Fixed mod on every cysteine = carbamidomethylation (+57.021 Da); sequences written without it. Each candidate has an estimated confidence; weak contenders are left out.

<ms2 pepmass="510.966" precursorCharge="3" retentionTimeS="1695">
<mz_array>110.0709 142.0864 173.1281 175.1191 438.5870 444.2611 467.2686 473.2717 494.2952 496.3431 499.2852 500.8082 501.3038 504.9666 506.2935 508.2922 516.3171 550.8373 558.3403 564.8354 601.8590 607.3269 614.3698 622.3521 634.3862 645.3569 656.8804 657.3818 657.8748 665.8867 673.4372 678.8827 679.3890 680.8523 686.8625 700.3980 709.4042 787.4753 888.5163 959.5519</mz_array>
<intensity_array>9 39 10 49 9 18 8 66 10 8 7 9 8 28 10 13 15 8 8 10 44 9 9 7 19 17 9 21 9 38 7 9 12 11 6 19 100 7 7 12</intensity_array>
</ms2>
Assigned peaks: 175.12 is y1 +R, 516.32 is y4 +LVE, 645.36 is y5 +E, 888.52 is y7 +SK[Dimethyl], 959.55 is y8 +A, 558.34 is y9^2+ +K[Dimethyl], 601.86 is y10^2+ +S, 665.89 is y11^2+ +Q, 444.26 is y11^3+, 709.40 is y12^2+ +S, 473.27 is y12^3+, 508.29 is b9^2+, 564.84 is b10^2+ +L, 614.37 is b11^2+ +V, 499.29 is y4-NH3, 656.88 is y11-H2O^2+, 700.40 is y12-H2O^2+, 173.13 is a2, 504.97 is precursor-H2O^3+
Hits:
1) LSQSK[Dimethyl]ASK[Dimethyl]ELVER (90%)
Modified residues: dimethylation on K5 and dimethylation on K8; Calculated mass: 1529.8777 Da; Backbone bonds with an ion: 11 of 12; Protein: Eukaryotic translation initiation factor 3 subunit B (Eif3b, Q8JZQ9); Taxon: Mus musculus; Neutral mass: 1529.876 Da

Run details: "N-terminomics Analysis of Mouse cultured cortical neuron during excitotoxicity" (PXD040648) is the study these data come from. The sample material stems from Mus musculus. The study asks which neuronal proteins are proteolytically processed during glutamate-induced excitotoxicity, using N-terminomics (TAILS) on cultured mouse cortical neurons. Untreated neurons and neurons treated with 100 µM glutamate, with or without 20 µM calpeptin, for 30 or 240 min were differentially dimethyl-labelled and combined 1:1, in three biological replicates. These runs appear to be fractions of a calpeptin plus glutamate, 240 min, replicate 3 mix. Experimental condition: strain: C57BL/6; material: primary cortical neurons (embryonic, 7 days in vitro); medium: neurobasal medium with B27; extract: N-terminal peptide enrichment (TAILS); fraction: fraction 2. The digesting enzyme was trypsin. Run on LTQ Orbitrap, fragmented with HCD.